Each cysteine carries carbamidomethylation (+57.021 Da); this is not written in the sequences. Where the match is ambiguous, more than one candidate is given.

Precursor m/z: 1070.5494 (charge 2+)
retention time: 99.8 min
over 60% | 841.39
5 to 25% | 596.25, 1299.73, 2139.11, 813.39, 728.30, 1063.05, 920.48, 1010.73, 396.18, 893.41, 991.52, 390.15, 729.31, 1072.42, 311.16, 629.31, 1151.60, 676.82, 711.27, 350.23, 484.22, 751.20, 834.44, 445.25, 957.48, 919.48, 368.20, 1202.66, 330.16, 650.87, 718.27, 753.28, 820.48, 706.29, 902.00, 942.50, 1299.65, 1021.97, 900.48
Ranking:
#1 [Gln->pyro-Glu]-QGGLGSMNIPLVADLTQSISR	90%
Modified residues: cyclisation to pyroglutamate on the N-terminus
Monoisotopic mass: 2139.0994 Da
Error: -7.1 ppm
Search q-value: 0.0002
Observed mass: 2139.084 Da
Peak labels: b5 396.18, b7-H2O 596.25, b8-NH3 711.27, b8 728.30, a9 813.39, b9 841.39, y8 919.48, y11 1202.66, y12 1299.73

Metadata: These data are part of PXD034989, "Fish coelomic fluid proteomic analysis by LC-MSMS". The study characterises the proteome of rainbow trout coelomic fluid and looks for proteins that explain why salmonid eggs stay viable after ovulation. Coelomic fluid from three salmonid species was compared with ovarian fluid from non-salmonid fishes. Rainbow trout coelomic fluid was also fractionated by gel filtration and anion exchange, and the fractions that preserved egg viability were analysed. Enzyme used for proteolysis: trypsin. Acquisition instrument: timsTOF Pro.